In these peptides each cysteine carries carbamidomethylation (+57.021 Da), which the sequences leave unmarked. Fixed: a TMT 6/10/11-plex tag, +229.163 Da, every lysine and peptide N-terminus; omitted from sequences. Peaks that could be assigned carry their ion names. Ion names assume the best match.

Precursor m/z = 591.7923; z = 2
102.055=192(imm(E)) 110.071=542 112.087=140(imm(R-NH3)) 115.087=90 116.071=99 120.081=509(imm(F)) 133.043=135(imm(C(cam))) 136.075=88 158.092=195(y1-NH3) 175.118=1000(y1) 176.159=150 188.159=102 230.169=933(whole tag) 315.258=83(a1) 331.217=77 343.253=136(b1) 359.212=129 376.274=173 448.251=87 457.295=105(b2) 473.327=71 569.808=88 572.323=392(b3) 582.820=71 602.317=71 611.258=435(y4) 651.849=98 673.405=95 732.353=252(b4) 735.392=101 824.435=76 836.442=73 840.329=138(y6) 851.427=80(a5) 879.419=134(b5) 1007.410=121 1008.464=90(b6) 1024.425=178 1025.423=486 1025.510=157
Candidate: INDCFER (firm, 98%)
Modified residues: only the fixed ones
Molecular formula: C47[13C]4H80N13[15N]O16S
Calculated monoisotopic mass: 1181.5702 Da
Share of listed intensity explained: 61%
Bonds covered: 6 of 6
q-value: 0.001
Order taken from the database: none

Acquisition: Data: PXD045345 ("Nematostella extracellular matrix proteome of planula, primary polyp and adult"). This one is from Nematostella vectensis. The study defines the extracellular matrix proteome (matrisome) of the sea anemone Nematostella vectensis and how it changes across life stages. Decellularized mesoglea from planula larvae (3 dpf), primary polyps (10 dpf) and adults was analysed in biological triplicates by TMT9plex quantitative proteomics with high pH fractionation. The sample: material: decellularized mesoglea (extracellular matrix). The proteins were cleaved with trypsin. Which instrument? Q Exactive.